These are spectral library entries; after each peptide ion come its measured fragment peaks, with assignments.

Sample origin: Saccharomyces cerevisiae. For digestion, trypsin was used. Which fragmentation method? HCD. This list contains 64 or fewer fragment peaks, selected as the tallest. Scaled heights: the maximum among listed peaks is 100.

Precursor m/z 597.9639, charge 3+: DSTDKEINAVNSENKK
  110.072 , 17
  129.103 , 61 y1-H2O
  130.087 , 18 y1-NH3
  147.113 , 16 y1
  159.114 , 24
  175.073 , 30 a2
  203.066 , 13 b2
  223.255 , 12
  232.629 , 11
  252.998 , 11
  297.195 , 19
  350.151 , 13
  518.298 , 12 y4
  540.352 , 14
  605.325 , 14 y5
  633.354 , 14
  676.285 , 23 b6
  683.412 , 23
  702.356 , 25
  719.367 , 100 y6
  789.367 , 20 b7
  819.435 , 18
  845.444 , 19
  889.479 , 14 y8
  903.408 , 16 b8
  914.509 , 21
  974.445 , 23 b9
  1823.566 , 13
Posterior probability: 0.99